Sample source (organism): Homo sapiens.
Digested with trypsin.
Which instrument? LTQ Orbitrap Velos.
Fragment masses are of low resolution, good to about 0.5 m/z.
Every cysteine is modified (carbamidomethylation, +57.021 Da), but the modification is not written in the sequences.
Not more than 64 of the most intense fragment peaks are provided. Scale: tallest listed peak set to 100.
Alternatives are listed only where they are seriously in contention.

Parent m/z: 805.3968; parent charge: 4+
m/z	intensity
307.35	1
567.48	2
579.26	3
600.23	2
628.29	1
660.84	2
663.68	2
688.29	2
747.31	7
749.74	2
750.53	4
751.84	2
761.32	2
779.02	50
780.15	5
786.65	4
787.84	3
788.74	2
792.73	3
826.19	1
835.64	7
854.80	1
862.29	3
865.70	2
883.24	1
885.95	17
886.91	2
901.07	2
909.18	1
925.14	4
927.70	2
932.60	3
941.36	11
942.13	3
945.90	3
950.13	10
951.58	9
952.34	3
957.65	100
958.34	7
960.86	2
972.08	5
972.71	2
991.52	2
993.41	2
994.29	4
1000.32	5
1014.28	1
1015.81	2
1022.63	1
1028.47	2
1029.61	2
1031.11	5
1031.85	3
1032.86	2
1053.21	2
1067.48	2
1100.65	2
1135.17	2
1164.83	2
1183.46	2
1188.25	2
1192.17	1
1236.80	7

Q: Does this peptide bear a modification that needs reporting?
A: The answer is no.

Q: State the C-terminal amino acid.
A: K, lysine.

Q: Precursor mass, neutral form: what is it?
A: Applying (m/z − 1.00728) × 4 yields 3217.558 Da.

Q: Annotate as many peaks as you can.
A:
* 579.26 = b11²⁺
* 600.23 = y5
* 747.31 = y6
* 779.02 = y13²⁺
* 835.64 = y14²⁺
* 862.29 = y7
* 885.95 = y15²⁺
* 941.36 = b9
* 950.13 = y16²⁺
* 951.58 = y25-H2O³⁺
* 957.65 = y25³⁺
* 1236.80 = b22²⁺

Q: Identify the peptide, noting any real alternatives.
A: {"GYKPPDEGPSEYQTIPLNKIEDFGVHCK": "99%"}